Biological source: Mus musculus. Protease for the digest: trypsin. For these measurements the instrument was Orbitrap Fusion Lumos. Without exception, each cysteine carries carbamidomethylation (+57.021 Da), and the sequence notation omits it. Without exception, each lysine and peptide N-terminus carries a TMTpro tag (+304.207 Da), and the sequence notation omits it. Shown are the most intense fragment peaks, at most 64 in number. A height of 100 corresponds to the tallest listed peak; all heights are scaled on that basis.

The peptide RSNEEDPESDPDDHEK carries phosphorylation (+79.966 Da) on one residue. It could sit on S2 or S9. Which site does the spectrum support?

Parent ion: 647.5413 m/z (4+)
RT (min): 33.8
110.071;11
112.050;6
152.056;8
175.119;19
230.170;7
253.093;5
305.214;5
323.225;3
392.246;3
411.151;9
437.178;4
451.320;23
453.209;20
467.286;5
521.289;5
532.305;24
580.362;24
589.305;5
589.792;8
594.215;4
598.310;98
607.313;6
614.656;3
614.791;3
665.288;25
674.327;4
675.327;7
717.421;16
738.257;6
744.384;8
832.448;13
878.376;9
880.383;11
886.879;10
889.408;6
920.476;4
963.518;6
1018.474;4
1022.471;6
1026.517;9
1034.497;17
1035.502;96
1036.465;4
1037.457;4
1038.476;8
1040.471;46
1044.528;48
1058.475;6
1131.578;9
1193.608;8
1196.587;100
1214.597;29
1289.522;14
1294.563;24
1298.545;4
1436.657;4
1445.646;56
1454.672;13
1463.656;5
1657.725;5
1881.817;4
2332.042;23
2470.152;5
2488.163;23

The modified residue is S9: RSNEEDPES[+79.9663]DPDDHEK. Modification at S9 explains b5 at 920.476 and b6 at 1035.502; modification at S2 does not.

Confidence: near certain, 99%
Fragment matches: {"y1": 451.320, "y2": 580.362, "y3": 717.421, "y4": 832.448, "y6": 1044.528, "b5": 920.476, "b6": 1035.502, "y6-H2O": 1026.517, "y8-H3PO4++": 614.791, "y10-H3PO4": 1454.672, "b6-NH3": 1018.474, "b10-H3PO4": 1445.646, "b12-H3PO4": 1657.725, "b13-H3PO4++": 886.879, "int. PDDHE": 594.215, "imm H": 110.071, "whole tag": 305.214}